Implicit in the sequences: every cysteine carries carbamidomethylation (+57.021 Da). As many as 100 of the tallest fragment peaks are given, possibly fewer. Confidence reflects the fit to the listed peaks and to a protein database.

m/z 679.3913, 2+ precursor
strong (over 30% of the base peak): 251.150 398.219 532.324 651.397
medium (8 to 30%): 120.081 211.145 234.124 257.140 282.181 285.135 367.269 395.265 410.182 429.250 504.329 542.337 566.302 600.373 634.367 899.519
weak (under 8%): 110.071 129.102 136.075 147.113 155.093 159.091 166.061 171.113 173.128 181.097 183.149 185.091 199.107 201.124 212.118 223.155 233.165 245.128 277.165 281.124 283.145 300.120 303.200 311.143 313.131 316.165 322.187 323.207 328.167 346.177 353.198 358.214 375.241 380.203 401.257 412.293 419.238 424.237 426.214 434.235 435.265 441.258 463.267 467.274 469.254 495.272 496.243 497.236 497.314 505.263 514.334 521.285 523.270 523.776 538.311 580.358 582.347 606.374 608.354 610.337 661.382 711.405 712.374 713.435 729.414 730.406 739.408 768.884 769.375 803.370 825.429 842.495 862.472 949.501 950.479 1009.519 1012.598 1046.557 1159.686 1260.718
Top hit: PTFIGIEPSLGVK, probability 0.90
Modified residues: none | Calculated mass: 1356.7653 Da | Error: +2.0 ppm | Bond coverage: 9 of 12 | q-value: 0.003 | Observed mass: 1356.768 Da | Order not fixed by the main ion series: P8-L10, G11-V12
Fragment annotation: imm(F) (120.081); y1-H2O (129.102); y1 (147.113); a2 (171.113); b2-H2O (181.097); b2 (199.107); y3 (303.200); b3-H2O (328.167); b3 (346.177); b4-H2O (441.258); y6 (600.373); y7-H2O (711.405); y7-NH3 (712.374); y7 (729.414); y8 (842.495); y9 (899.519); y10 (1012.598); y11 (1159.686); y12 (1260.718)

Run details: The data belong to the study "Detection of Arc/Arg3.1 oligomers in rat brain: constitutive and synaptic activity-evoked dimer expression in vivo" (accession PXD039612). Source species: Rattus norvegicus. Enzyme: trypsin. Instrument: Orbitrap Exploris 480; fragmentation: HCD.